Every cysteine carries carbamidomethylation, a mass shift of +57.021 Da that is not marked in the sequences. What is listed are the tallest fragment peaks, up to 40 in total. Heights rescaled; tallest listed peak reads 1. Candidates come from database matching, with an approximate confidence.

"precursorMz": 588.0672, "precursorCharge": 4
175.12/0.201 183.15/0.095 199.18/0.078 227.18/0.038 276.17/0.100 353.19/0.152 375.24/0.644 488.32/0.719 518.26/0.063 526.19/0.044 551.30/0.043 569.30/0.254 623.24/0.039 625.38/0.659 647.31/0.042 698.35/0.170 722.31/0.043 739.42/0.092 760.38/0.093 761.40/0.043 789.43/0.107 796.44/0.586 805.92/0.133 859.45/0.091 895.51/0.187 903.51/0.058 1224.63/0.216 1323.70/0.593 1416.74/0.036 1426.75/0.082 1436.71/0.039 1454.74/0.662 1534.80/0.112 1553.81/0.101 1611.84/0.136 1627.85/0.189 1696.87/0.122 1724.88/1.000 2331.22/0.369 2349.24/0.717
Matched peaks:
m/z 175.12: y1 +R
m/z 276.17: y2 +T
m/z 375.24: y3 +V
m/z 488.32: y4 +I
m/z 625.38: y5 +H
m/z 739.42: y6 +N
m/z 796.44: y7 +G
m/z 895.51: y8 +V
m/z 551.30: y15 3+
m/z 569.30: b5
m/z 698.35: b6 +E
m/z 1224.63: b11
m/z 1323.70: b12 +V
m/z 1454.74: b13 +M
m/z 1553.81: b14 +V
m/z 805.92: b15 2+ +G
m/z 1724.88: b16 +N
m/z 1426.75: a13
m/z 1696.87: a16
m/z 2349.24: precursor
ID: RPLSDEERGIAVMVGNHIVTR
Confidence: 99%
Other possibilities: none
Mods: none
Calculated monoisotopic mass: 2348.2383 Da
Error: +0.6 ppm
Matched intensity: 80%
Bonds covered: 12 of 20
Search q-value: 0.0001
Measured neutral mass: 2348.240 Da
Residues whose order the peaks leave open: R1-D5, E7-A11

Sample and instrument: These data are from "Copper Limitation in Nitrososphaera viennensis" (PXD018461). Organism of origin: Nitrososphaera viennensis EN76. Biomass filtered, bead-beating lysis, TRIzol protein extraction, methanol/acetone wash, in-solution Lys-C/trypsin digestion, desalting; 0.5 µg peptides on EASY-Spray C18, label-free DDA HCD on Q Exactive Plus. Sample conditions: strain: EN76; material: cells; treatment: copper limitation (TETA chelator); time: 13 days; extract: TRIzol protein extract. Proteolysis was carried out with trypsin. Data acquired on Q Exactive Plus. Processing: isotope clusters collapsed and converted to charge 1; other peaks left as measured.